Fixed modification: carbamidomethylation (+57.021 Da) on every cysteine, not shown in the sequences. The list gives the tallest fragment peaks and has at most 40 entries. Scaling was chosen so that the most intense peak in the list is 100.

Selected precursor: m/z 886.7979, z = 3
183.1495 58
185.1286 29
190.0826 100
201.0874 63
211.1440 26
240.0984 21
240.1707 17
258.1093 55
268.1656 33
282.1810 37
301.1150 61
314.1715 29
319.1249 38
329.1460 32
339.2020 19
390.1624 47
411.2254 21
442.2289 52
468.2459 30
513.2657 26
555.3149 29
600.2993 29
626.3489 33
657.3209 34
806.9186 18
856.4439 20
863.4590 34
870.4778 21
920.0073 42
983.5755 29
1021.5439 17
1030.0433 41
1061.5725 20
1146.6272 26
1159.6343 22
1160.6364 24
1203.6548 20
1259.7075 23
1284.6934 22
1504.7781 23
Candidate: LAEQLATEGPSPHPALILYGPLAEGN
Certainty: near certain
Competing matches: -
Mass error: +0.7 ppm | Bond coverage: 15 of 25 | Organism: Paracoccus denitrificans | Order not fixed by the main ion series: L1-A2, T7-E8, G9-A15, P21-L22, G25-N26
Peak identities:
183.1495 → internal PL-CO
185.1286 → b_2
190.0826 → y_2
201.0874 → internal AE
211.1440 → internal PL
240.0984 → internal EQ-H2O
258.1093 → internal EQ
268.1656 → internal GPL
282.1810 → internal PAL
301.1150 → y_3-H2O
314.1715 → b_3
319.1249 → y_3
329.1460 → internal AEQ
339.2020 → internal GPLA
390.1624 → y_4
411.2254 → internal PLAE
442.2289 → b_4
468.2459 → internal PLAEG
555.3149 → b_5
600.2993 → y_6
626.3489 → b_6
657.3209 → y_7
806.9186 → b_16 2+
856.4439 → b_8
863.4590 → b_17 2+
920.0073 → b_18 2+
1021.5439 → b_20-NH3 2+
1030.0433 → b_20 2+
1159.6343 → y_11
1160.6364 → y_11 isotope

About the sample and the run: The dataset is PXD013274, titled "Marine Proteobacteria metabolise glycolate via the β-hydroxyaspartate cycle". The sample analysed here came from Paracoccus denitrificans PD1222. The protease here was trypsin. Run on Q Exactive.